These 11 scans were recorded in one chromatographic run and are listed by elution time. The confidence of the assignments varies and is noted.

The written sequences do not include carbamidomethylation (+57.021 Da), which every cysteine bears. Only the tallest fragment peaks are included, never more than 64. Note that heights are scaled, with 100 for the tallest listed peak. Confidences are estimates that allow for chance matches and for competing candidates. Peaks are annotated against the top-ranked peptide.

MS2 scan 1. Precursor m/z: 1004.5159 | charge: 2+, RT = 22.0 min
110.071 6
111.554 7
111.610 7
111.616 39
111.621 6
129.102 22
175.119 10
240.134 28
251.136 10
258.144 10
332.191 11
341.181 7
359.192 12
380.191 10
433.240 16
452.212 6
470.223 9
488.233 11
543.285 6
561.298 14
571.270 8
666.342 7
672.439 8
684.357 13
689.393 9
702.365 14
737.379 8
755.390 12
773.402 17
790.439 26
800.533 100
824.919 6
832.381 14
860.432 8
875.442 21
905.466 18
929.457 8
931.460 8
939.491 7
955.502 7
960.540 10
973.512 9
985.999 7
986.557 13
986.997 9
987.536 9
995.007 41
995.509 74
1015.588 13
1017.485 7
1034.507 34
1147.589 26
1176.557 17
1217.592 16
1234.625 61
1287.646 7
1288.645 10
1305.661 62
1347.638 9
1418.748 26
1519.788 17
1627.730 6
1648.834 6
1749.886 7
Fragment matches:
  332.191 y3 +NAK
  433.240 y4 +T
  561.298 y5 +Q
  689.393 y6 +K
  790.439 y7 +T
  905.466 y8 +D
  1034.507 y9 +E
  1147.589 y10 +L
  1234.625 y11 +S
  1305.661 y12 +A
  1418.748 y13 +L
  1519.788 y14 +T
  1648.834 y15 +E
  824.919 y15++
  1749.886 y16 +T
  875.442 y16++
  939.491 y17++ +K
  258.144 b2 +EK
  359.192 b3 +T
  488.233 b4 +E
  702.365 b6 +TL
  773.402 b7 +A
  860.432 b8 +S
  973.512 b9 +L
  1217.592 b11 +ED
  129.102 y1-H2O
  543.285 y5-H2O
  1017.485 y9-NH3
  1287.646 y12-H2O
  1288.645 y12-NH3
  240.134 b2-H2O
  341.181 b3-H2O
  470.223 b4-H2O
  571.270 b5-H2O
  684.357 b6-H2O
  755.390 b7-H2O
  955.502 b9-H2O
  995.007 precursor-H2O++
  995.509 precursor-H2O++ iso1
What it could be:
#1 EKTETLASLEDTKQTNAK via the M+1 peak, probability 99%
Chemical formula: C83H143N23O34; Monoisotopic mass: 2006.0168 Da; Share of listed intensity explained: 67%; Organism: Homo sapiens; Neutral mass: 2007.017 Da (M+1 peak); Order not shown by the fragments: N16-K18

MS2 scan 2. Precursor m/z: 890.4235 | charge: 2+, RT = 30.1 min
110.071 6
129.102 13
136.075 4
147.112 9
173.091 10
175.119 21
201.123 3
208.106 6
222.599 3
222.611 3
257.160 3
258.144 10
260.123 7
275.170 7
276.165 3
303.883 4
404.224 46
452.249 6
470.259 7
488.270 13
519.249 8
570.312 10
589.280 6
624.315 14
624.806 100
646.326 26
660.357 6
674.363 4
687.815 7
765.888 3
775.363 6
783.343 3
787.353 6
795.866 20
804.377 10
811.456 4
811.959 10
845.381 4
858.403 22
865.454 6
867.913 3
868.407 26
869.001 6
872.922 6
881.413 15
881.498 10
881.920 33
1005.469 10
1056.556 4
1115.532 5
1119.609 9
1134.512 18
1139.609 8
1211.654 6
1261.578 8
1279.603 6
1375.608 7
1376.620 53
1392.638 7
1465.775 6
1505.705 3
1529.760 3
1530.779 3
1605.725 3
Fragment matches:
  175.119 y1 +R
  276.165 y2 +T
  404.224 y3 +Q
  519.249 y4 +N(deam)
  858.403 y7 +PNQ
  1005.469 y8 +F
  624.806 y10++ +SR
  804.377 y13++ +PFD
  173.091 b2 +TA
  775.363 b7
  1261.578 b11
  1376.620 b12 +N(deam)
  1605.725 b14 +QT
  795.866 y13-NH3++
  1115.532 b10-H2O
  881.413 precursor-H2O++
What it could be:
#1 TAPFDSRFPNQN(deam)QTR, probability 95%
Chemical formula: C76H114N24O26; Monoisotopic mass: 1778.8336 Da; Share of listed intensity explained: 47%; Organism: Homo sapiens; Neutral mass: 1778.832 Da; Order not shown by the fragments: T1-A2, P3-D5, S6-R7, P9-Q11

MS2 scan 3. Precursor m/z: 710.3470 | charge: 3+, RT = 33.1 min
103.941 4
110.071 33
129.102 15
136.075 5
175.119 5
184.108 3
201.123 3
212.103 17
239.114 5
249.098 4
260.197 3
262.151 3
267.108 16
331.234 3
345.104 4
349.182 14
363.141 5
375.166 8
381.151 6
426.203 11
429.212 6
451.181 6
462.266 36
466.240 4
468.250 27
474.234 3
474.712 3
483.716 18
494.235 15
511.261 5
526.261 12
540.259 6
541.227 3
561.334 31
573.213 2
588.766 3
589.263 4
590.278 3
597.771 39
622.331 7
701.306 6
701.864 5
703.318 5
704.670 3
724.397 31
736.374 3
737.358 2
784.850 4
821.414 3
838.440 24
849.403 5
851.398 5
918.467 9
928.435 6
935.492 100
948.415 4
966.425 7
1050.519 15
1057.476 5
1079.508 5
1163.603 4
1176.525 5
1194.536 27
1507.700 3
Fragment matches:
  175.119 y1 +R
  262.151 y2 +S
  349.182 y3 +S
  462.266 y4 +L
  561.334 y5 +V
  724.397 y6 +Y
  838.440 y7 +N
  935.492 y8 +P
  468.250 y8++
  1050.519 y9 +D
  1163.603 y10 +L
  1507.700 y14
  267.108 b2 +HE
  381.151 b3 +N
  494.235 b4 +L
  622.331 b5 +K
  736.374 b7 +GG
  851.398 b8 +D
  426.203 b8++
  966.425 b9 +D
  483.716 b9++
  1079.508 b10 +L
  540.259 b10++
  1194.536 b11 +D
  597.771 b11++
  703.318 b13++ +PN
  784.850 b14++ +Y
  821.414 y7-NH3
  918.467 y8-NH3
  249.098 b2-H2O
  363.141 b3-H2O
  948.415 b9-H2O
  474.712 b9-H2O++
  1176.525 b11-H2O
  588.766 b11-H2O++
  589.263 b11-NH3++
  239.114 a2
  466.240 a4
  704.670 precursor-NH3+++
  184.108 internal PN-CO
  201.123 internal LS
  212.103 internal PN
  345.104 internal GGDD
  375.166 internal PNY
  474.234 internal PNYV
  110.071 immonium H
  136.075 immonium Y
What it could be:
#1 HENLKGGDDLDPNYVLSSR, probability 99%
Chemical formula: C90H141N27O33; Monoisotopic mass: 2128.0185 Da; Share of listed intensity explained: 87%; Organism: Homo sapiens; Neutral mass: 2128.019 Da; Specificity: one end was not made by the enzyme; Order not shown by the fragments: H1-E2

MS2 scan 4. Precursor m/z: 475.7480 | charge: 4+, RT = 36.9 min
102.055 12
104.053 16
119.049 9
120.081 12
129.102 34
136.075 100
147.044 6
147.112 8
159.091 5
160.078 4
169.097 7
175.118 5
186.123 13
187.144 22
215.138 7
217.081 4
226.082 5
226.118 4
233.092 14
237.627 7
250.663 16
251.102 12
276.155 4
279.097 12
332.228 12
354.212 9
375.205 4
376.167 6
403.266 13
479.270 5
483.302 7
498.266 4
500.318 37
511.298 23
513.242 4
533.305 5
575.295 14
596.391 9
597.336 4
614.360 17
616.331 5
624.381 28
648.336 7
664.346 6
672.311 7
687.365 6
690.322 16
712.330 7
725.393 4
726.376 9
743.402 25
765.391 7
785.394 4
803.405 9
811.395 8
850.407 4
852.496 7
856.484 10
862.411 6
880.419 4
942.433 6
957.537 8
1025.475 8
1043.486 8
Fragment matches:
  147.112 y1 +K
  332.228 y3 +GK
  403.266 y4 +A
  500.318 y5 +P
  250.663 y5++
  614.360 y6 +N
  743.402 y7 +E
  856.484 y8 +I
  957.537 y9 +T
  479.270 y9++
  279.097 b2 +YD
  712.330 b6
  811.395 b7 +V
  942.433 b8 +M
  1043.486 b9 +T
  129.102 y1-H2O
  597.336 y6-NH3
  725.393 y7-H2O
  726.376 y7-NH3
  1025.475 b9-H2O
  513.242 b9-H2O++
  251.102 a2
  169.097 internal PA
  186.123 internal GK
  187.144 internal TI-CO
  215.138 internal TI
  217.081 internal DT
  226.118 internal PAG
  354.212 internal PAGK
  102.055 immonium E
  104.053 immonium M
  120.081 immonium F
  136.075 immonium Y
What it could be:
#1 YDTGKFVMTIENPAGKK via the M+1 peak, probability 99%
Chemical formula: C85H135N21O26S; Monoisotopic mass: 1897.9608 Da; Share of listed intensity explained: 66%; Organism: Homo sapiens; Neutral mass: 1898.963 Da (M+1 peak); Order not shown by the fragments: Y1-D2, T3-F6, G15-K16

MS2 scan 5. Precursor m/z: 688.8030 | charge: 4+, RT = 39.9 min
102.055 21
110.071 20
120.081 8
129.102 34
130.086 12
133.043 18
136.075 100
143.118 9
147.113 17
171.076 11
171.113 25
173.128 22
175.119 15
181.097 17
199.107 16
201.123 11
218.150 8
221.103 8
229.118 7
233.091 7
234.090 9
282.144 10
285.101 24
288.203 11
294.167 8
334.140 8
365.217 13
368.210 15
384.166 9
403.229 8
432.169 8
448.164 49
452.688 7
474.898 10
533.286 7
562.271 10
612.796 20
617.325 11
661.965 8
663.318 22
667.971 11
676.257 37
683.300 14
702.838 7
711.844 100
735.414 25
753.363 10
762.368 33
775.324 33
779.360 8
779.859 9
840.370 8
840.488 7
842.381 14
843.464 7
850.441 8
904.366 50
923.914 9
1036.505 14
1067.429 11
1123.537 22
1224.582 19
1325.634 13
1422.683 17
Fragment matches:
  147.113 y1 +K
  218.150 y2 +A
  365.217 y3 +F
  735.414 y6 +VRD
  368.210 y6++
  850.441 y7 +D
  1036.505 y9 +GE
  1123.537 y10 +S
  562.271 y10++
  1224.582 y11 +T
  612.796 y11++
  1325.634 y12 +T
  663.318 y12++
  1422.683 y13 +P
  711.844 y13++
  474.898 y13+++
  762.368 y14++ +T
  842.381 y15++ +C
  923.914 y16++ +Y
  285.101 b2 +M(ox)H
  448.164 b3 +Y
  676.257 b5 +PM
  775.324 b6 +V
  904.366 b7 +E
  452.688 b7++
  1067.429 b8 +Y
  129.102 y1-H2O
  130.086 y1-NH3
  201.123 y2-NH3
  702.838 y13-H2O++
  753.363 y14-H2O++
  221.103 b2-CH4SO
  384.166 b3-CH4SO
  840.370 b7-CH4SO
  171.113 internal TP-CO
  181.097 internal TP-H2O
  199.107 internal TP
  229.118 internal VE
  334.140 internal DFA
  102.055 immonium E
  110.071 immonium H
  120.081 immonium F
  133.043 immonium C(cam)
  136.075 immonium Y
What it could be:
#1 M(ox)HYPMVEYCTPTTSGEDVRDFAK via the M+2 peak, probability 98%
Chemical formula: C118H176N30O40S3; Monoisotopic mass: 2749.1822 Da; Share of listed intensity explained: 82%; Organism: Homo sapiens; Neutral mass: 2751.183 Da (M+2 peak); Order not shown by the fragments: M1-H2, P4-M5, G15-E16, V18-D20

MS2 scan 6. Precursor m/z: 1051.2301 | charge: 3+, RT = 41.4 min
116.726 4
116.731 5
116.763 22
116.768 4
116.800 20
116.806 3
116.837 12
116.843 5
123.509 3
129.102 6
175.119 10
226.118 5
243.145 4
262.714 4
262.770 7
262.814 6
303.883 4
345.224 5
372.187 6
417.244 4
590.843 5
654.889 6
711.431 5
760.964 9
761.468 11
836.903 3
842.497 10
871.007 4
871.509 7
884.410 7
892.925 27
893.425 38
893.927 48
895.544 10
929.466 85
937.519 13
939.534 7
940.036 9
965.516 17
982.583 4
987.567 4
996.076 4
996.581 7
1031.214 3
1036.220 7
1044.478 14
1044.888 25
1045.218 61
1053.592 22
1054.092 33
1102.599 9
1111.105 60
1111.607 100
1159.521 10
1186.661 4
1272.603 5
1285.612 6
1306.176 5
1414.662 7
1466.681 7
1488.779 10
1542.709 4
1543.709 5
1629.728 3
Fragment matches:
  175.119 y1 +R
  417.244 y3 +IE
  929.466 y8
  1159.521 y10 +DD
  1272.603 y11 +L
  1466.681 y13 +GH
  590.843 b10++
  654.889 b11++ +K
  711.431 b12++ +I
  760.964 b13++ +V
  842.497 b14++ +Y
  871.007 b15++ +G
  939.534 b16++ +H
  996.076 b17++ +L
  1053.592 b18++ +D
  1111.105 b19++ +D
  372.187 y6-H2O++
  1488.779 y26-NH3++
  987.567 b17-NH3++
  1102.599 b19-NH3++
  1044.888 precursor-NH3+++
  761.468 b13++ iso1
  871.509 b15++ iso1
  940.036 b16++ iso1
  996.581 b17++ iso1
  1045.218 precursor-NH3+++ iso1
  1054.092 b18++ iso1
  1111.607 b19++ iso1
What it could be:
#1 RLNRPLTLSEKIVYGHLDDPASQEIER via the M+2 peak, probability 90%
Chemical formula: C137H225N41O44; Monoisotopic mass: 3148.6629 Da; Share of listed intensity explained: 61%; Organism: Homo sapiens; Neutral mass: 3150.668 Da (M+2 peak); Order not shown by the fragments: R1-E10, P20-E24, I25-E26

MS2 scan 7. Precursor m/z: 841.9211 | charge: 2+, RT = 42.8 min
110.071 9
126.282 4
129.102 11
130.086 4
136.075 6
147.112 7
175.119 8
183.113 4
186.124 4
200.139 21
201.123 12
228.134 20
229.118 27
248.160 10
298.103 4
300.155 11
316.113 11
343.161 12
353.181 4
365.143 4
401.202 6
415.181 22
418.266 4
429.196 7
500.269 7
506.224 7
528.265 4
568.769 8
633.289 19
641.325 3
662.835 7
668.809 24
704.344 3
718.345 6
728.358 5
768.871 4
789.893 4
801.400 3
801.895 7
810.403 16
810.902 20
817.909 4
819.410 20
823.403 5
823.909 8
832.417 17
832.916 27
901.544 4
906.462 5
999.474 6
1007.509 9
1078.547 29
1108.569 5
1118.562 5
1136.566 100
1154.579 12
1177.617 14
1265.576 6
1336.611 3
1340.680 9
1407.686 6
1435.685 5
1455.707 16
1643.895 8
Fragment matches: nothing assigned
What it could be: none found
Neutral mass: 1681.828 Da

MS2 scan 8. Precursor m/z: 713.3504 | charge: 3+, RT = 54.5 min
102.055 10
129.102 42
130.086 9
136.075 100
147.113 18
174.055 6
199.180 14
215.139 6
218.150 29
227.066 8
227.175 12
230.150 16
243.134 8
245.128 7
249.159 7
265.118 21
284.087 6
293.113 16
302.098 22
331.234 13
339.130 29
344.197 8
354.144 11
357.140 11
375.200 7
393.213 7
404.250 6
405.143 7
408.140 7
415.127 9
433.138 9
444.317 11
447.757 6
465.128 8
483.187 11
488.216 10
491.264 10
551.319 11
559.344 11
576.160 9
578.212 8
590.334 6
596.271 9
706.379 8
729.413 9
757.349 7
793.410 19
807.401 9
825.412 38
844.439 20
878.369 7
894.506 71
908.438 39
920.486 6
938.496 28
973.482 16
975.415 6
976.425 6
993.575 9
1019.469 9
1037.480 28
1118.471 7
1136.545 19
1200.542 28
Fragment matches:
  147.113 y1 +K
  218.150 y2 +A
  331.234 y3 +I
  444.317 y4 +L
  559.344 y5 +D
  706.379 y6 +M(ox)
  793.410 y7 +S
  908.438 y8 +D
  1037.480 y9 +E
  1200.542 y10 +Y
  230.150 b2 +TK
  393.213 b3 +Y
  825.412 b6 +W(kyn)EL
  938.496 b7 +I
  129.102 y1-H2O
  130.086 y1-NH3
  729.413 y7-CH4SO
  844.439 y8-CH4SO
  973.482 y9-CH4SO
  1019.469 y9-H2O
  1136.545 y10-CH4SO
  375.200 b3-H2O
  807.401 b6-H2O
  920.486 b7-H2O
  199.180 internal LI-CO
  215.139 internal EL-CO
  227.175 internal LI
  243.134 internal EL
  265.118 internal YE-CO
  293.113 internal YE
  354.144 internal YW(kyn)
  408.140 internal YED
  465.128 internal DSM(ox)D
  483.187 internal YW(kyn)E
  596.271 internal YW(kyn)EL
  102.055 immonium E
  136.075 immonium Y
What it could be:
#1 TKYW(kyn)ELIYEDSM(ox)DLIAK, probability 85%
Chemical formula: C97H148N20O32S; Monoisotopic mass: 2137.0289 Da; Share of listed intensity explained: 69%; Organism: Homo sapiens; Neutral mass: 2137.029 Da; Order not shown by the fragments: T1-K2, W4-L6

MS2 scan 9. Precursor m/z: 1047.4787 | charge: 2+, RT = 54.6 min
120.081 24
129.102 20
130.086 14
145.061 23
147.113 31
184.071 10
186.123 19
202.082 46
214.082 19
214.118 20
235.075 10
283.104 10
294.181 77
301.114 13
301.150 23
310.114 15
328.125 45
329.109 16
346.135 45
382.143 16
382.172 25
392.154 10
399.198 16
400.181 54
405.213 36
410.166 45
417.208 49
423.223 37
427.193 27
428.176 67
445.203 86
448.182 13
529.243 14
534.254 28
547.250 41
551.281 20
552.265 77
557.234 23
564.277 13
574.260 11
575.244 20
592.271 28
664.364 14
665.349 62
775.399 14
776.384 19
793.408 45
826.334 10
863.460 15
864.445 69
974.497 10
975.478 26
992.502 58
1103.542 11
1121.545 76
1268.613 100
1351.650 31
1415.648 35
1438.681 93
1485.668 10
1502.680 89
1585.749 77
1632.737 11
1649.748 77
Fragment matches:
  147.113 y1 +K
  294.181 y2 +F
  423.223 y3 +E
  552.265 y4 +Q(deam)
  665.349 y5 +I
  793.408 y6 +Q
  864.445 y7 +A
  992.502 y8 +Q
  1121.545 y9 +E
  1268.613 y10 +F
  1415.648 y11 +M(ox)
  1502.680 y12 +S
  1649.748 y13 +F
  145.061 b2 +GS
  346.135 b4 +SN
  445.203 b5 +V
  592.271 b6 +F
  826.334 b8 +SM(ox)
  129.102 y1-H2O
  130.086 y1-NH3
  405.213 y3-H2O
  534.254 y4-H2O
  775.399 y6-H2O
  776.384 y6-NH3
  974.497 y8-H2O
  975.478 y8-NH3
  1103.542 y9-H2O
  1351.650 y11-CH4SO
  1438.681 y12-CH4SO
  1585.749 y13-CH4SO
  214.082 b3-H2O
  328.125 b4-H2O
  329.109 b4-NH3
  427.193 b5-H2O
  428.176 b5-NH3
  574.260 b6-H2O
  575.244 b6-NH3
  417.208 a5
  564.277 a6
  184.071 internal SN-H2O
  186.123 internal NV-CO
  202.082 internal SN
  214.118 internal NV
  235.075 internal SM(ox)
  301.150 internal SNV
  382.143 internal FSM(ox)
  120.081 immonium F
What it could be:
#1 GSSNVFSM(ox)FEQAQIQ(deam)EFK, probability 90%
#2 GSSNVFSM(ox)FEQAQ(deam)IQEFK, probability 5%
Chemical formula: C92H136N22O32S; Monoisotopic mass: 2092.9412 Da; Share of listed intensity explained: 84%; Organism: Homo sapiens; Neutral mass: 2092.943 Da; Order not shown by the fragments: G1-S2, S3-N4

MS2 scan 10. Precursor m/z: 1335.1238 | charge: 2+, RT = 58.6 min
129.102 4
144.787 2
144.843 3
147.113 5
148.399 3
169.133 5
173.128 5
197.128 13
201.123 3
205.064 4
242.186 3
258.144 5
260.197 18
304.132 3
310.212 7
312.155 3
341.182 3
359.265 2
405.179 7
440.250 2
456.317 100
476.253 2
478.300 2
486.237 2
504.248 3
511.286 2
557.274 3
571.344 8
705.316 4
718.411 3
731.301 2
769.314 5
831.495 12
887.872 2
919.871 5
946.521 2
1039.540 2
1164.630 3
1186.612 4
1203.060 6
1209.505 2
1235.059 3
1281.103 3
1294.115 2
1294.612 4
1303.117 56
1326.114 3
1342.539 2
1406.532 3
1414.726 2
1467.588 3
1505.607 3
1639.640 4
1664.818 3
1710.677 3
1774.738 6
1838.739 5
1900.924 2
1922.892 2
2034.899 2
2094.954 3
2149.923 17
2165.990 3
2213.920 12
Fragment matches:
  147.113 y1 +K
  260.197 y2 +I
  359.265 y3 +V
  456.317 y4 +P
  571.344 y5 +D
  718.411 y6 +F
  831.495 y7 +L
  946.521 y8 +D
  1164.630 y10 +FA
  1414.726 y12 +E(na)V
  1664.818 y14 +SY
  1922.892 y16 +EE
  2094.954 y18 +GD
  2165.990 y19 +A
  1235.059 y22++ +GM(ox)V
  201.123 b2 +TV
  258.144 b3 +G
  405.179 b4 +M(ox)
  504.248 b5 +V
  1406.532 b13
  1505.607 b14 +V
  1838.739 b17 +FAD
  2213.920 b20 +LFD
  129.102 y1-H2O
  242.186 y2-H2O
  1203.060 y22-CH4SO++
  341.182 b4-CH4SO
  440.250 b5-CH4SO
  486.237 b5-H2O
  511.286 b6-CH4SO
  557.274 b6-H2O
  1342.539 b13-CH4SO
  1774.738 b17-CH4SO
  2034.899 b19-CH4SO
  2149.923 b20-CH4SO
  173.128 a2
  476.253 a5
  1303.117 precursor-CH4SO++
  1326.114 precursor-H2O++
  169.133 internal PV-CO
  197.128 internal PV
  205.064 internal GM(ox)
  304.132 internal VGM(ox)
  310.212 internal PVI
  312.155 internal DPV
What it could be:
#1 TVGM(ox)VAGDEESYEVFADLFDPVIK with a sodium ion in place of a proton (+21.982 Da); the site is not settled, probability 90%
Organism: Homo sapiens; Neutral mass: 2668.233 Da

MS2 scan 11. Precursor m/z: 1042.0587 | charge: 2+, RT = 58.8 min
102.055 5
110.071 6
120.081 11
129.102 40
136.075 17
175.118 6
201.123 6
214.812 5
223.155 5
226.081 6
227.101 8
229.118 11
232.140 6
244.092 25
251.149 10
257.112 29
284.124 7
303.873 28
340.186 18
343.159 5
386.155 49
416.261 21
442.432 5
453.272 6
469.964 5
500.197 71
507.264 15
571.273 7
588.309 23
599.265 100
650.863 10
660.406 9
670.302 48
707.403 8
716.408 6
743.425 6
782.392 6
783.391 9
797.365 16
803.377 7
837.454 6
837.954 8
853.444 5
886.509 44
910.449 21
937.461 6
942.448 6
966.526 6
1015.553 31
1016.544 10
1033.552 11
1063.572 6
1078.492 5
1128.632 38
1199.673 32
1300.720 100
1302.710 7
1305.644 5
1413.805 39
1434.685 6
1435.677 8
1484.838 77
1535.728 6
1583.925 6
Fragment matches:
  175.118 y1 +R
  232.140 y2 +G
  416.261 y4 +LA
  588.309 y6 +GD
  716.408 y7 +K
  886.509 y9 +GL
  1015.553 y10 +E
  1128.632 y11 +L
  1199.673 y12 +A
  1300.720 y13 +T
  650.863 y13++
  1413.805 y14 +I
  707.403 y14++
  1484.838 y15 +A
  1583.925 y16 +V
  257.112 b2 +(fo)-EV
  386.155 b3 +E
  500.197 b4 +N
  599.265 b5 +V
  670.302 b6 +A
  783.391 b7 +I
  937.461 b9-H2O
  229.118 a2
  571.273 a5
  226.081 internal EN-H2O
  244.092 internal EN
  343.159 internal VEN
  102.055 immonium E
What it could be:
#1 (fo)-EVENVAITALEGLKGDLAGR, probability 90%
Chemical formula: C89H151N25O32; Monoisotopic mass: 2082.0957 Da; Share of listed intensity explained: 70%; Organism: Homo sapiens; Neutral mass: 2082.103 Da; Order not shown by the fragments: E1-V2, G12-L13, G15-D16, L17-A18

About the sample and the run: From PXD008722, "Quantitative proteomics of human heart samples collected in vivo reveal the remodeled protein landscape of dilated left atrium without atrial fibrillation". Source organism: Homo sapiens. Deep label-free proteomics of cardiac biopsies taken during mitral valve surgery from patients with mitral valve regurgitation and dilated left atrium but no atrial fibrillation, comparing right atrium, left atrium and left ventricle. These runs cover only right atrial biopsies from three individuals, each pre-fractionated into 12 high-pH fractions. Sample conditions: material: right atrium biopsy; clinical group: mitral valve regurgitation; fraction: 2. Proteins were proteolysed with trypsin. Instrument: Q Exactive (fragmentation by HCD).